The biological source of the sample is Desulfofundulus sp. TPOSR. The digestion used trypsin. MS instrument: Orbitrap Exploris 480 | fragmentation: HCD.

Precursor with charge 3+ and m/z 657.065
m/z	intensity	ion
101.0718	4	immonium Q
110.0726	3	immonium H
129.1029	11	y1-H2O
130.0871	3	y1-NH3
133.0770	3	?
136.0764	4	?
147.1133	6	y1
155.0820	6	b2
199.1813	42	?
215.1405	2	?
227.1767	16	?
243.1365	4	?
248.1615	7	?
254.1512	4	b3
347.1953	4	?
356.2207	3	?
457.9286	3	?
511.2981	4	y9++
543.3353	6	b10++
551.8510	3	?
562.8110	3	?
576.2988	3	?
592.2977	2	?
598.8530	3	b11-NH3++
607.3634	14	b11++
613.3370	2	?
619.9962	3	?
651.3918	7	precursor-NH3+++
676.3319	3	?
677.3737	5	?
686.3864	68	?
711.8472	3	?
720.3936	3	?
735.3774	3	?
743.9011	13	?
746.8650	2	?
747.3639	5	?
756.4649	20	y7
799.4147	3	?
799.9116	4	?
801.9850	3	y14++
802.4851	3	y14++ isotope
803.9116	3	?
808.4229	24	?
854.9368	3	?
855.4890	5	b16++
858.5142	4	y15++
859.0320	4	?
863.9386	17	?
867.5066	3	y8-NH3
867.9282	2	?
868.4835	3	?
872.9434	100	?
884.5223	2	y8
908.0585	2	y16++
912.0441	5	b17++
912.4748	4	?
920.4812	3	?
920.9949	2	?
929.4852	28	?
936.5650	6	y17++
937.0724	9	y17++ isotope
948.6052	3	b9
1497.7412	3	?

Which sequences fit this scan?
PGVITRKPVHQPLQTGLK (prob. 99%)

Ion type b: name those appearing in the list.
b2, b3, b9, b10, b11, b16 and b17.